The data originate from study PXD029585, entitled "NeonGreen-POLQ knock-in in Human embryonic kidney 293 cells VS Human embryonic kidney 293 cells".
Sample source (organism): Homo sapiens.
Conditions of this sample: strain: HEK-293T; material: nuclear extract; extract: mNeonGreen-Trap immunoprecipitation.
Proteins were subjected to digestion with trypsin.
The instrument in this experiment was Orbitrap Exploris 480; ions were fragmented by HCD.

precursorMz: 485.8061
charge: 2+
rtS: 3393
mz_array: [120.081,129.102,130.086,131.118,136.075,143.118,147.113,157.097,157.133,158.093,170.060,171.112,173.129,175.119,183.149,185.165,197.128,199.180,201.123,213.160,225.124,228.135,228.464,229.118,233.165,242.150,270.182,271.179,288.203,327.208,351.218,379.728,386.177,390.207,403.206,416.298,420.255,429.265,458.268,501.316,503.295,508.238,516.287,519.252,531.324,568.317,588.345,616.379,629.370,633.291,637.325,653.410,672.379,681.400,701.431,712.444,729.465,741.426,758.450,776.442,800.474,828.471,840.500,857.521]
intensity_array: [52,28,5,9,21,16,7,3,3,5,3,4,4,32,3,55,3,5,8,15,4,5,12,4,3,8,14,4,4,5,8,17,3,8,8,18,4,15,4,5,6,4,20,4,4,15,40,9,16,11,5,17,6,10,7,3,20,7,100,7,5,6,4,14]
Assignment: LVGIGDKIR (secure)
Error: +0.5 ppm
Share of listed intensity explained: 55%
Bond coverage: 8 of 8
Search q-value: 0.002
Source protein: ATP synthase F(1) complex subunit gamma, mitochondrial (ATP5F1C, P36542)
Species: Homo sapiens
Specificity: one end was not made by the enzyme
Explained peaks: 175.12 = y1; 288.20 = y2; 416.30 = y3; 531.32 = y4; 588.35 = y5; 701.43 = y6; 351.22 = y6²⁺; 758.45 = y7; 379.73 = y7²⁺; 857.52 = y8; 429.27 = y8²⁺; 213.16 = b2; 270.18 = b3; 158.09 = y1-NH3; 271.18 = y2-NH3; 741.43 = y7-NH3; 840.50 = y8-NH3; 420.26 = y8-H2O²⁺; 185.17 = a2; 129.10 = internal VG-CO; 143.12 = internal GI-CO; 157.10 = internal VG; 171.11 = internal GI; 228.14 = internal GIG